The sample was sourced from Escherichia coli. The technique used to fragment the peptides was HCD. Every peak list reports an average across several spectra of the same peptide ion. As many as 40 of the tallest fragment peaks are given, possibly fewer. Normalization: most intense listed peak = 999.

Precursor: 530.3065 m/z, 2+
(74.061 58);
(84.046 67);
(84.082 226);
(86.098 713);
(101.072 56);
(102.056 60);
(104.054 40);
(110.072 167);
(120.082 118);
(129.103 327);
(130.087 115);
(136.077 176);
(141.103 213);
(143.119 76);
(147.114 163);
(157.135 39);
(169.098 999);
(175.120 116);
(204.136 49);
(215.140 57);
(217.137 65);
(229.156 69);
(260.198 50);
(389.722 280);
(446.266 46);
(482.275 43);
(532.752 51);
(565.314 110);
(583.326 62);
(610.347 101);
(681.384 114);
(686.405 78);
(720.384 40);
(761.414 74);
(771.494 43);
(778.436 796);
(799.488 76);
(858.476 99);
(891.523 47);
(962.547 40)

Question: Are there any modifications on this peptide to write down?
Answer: No, nothing to report.

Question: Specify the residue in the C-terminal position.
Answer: R = arginine.

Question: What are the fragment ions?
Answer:
175.120: y1
610.347: y6
681.384: y7
778.436: y8
389.722: y8++
891.523: y9
446.266: y9++
169.098: b2
761.414: y8-NH3
141.103: a2
86.098: imm L/I
110.072: imm H

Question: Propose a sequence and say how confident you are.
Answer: PALPAGGAHIR - secure

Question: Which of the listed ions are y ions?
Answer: y1, y6, y7, y8 and y9.

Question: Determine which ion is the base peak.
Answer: The signal at m/z 169.098 corresponds to b2, namely the first 2 residues (PA), charge 1+.

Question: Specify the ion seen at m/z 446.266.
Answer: For m/z 446.266, the assignment is y9++: the last 9 residues (LPAGGAHIR), charge 2+.

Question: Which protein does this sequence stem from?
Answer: Chaperone protein HscA (hscA, P0A6Z1), residues 460 to 470.